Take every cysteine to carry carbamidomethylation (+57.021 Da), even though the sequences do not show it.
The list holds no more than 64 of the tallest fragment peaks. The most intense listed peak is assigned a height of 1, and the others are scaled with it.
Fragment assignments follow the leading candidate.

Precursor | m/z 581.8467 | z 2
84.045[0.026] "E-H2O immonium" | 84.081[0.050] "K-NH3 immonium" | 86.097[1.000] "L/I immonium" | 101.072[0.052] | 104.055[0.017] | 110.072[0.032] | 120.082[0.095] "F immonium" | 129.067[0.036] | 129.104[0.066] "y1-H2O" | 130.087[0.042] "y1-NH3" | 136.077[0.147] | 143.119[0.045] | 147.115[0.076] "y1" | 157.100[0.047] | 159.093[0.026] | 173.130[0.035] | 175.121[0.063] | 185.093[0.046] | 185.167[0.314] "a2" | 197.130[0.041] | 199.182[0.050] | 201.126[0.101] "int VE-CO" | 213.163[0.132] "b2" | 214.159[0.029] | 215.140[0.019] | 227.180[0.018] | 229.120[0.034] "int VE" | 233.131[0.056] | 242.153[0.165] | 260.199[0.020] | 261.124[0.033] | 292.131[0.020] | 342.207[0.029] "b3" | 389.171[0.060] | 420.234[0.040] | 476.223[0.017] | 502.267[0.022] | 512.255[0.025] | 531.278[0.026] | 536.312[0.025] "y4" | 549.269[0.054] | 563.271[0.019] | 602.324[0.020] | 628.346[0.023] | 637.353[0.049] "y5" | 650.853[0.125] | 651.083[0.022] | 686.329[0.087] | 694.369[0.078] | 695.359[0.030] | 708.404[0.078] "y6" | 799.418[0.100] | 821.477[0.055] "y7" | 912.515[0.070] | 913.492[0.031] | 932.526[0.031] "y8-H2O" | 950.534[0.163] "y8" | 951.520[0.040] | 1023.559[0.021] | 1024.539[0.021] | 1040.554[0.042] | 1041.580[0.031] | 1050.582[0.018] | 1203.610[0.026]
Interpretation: LVELATFLEK [0.98]
Theoretical neutral mass: 1161.6645 Da
Mass error: +12.3 ppm
Matched intensity: 54%
Cleavages seen: 6 of 9
Protein match: Myoferlin (MYOF, Q9NZM1)
Location: 538-547
Precursor neutral mass: 1161.679 Da
Cleavage: one end was not made by the enzyme

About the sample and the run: The sample analysed here came from Homo sapiens. Recorded for this sample: strain: HK-2; material: cells. The digesting enzyme was trypsin. The instrument was Q Exactive, and the fragmentation method was HCD.